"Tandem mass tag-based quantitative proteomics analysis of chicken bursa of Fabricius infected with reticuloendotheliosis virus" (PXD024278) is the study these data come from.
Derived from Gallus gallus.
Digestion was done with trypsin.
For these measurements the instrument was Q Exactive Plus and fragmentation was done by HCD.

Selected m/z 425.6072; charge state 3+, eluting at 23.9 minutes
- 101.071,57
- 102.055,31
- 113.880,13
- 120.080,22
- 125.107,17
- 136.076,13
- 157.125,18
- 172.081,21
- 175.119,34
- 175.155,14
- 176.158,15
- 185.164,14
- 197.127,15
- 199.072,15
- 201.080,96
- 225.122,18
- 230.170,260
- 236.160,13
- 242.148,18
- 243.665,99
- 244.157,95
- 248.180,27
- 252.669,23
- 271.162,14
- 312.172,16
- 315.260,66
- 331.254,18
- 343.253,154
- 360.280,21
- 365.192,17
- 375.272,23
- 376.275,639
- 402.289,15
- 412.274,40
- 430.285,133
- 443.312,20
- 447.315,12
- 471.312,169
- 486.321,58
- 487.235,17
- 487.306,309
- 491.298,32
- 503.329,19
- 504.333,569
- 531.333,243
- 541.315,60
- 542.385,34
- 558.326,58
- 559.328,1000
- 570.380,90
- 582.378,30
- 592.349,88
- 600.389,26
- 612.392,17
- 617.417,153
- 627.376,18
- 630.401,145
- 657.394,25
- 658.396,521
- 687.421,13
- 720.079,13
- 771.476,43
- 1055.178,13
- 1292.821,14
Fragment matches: 376.275 y_1; 504.333 y_2; 252.669 y_2²⁺; 617.417 y_3; 343.253 b_1; 430.285 b_2; 559.328 b_3; 658.396 b_4; 771.476 b_5; 486.321 y_2-H2O; 487.306 y_2-NH3; 244.157 y_2-NH3²⁺; 600.389 y_3-NH3; 412.274 b_2-H2O; 541.315 b_3-H2O; 315.260 a_1; 402.289 a_2; 531.333 a_3; 630.401 a_4; 242.148 internal LQ; 101.071 Q immonium; 102.055 E immonium; 230.170 whole tag
Peptide call: [TMT6plex]-ISEVLQK[TMT6plex] (confidence 90%); or [TMT6plex]-LSEVLQK[TMT6plex] (confidence 10%)
Modified residues: a TMT 6/10/11-plex tag on the N-terminus and a TMT 6/10/11-plex tag on K7
Elemental formula: C52[13C]8H105N11[15N]2O16
Theoretical neutral mass: 1273.8011 Da
Precursor error: -1.1 ppm
Explained intensity: 79%
Measured neutral mass: 1273.800 Da
Order not fixed by the main ion series: none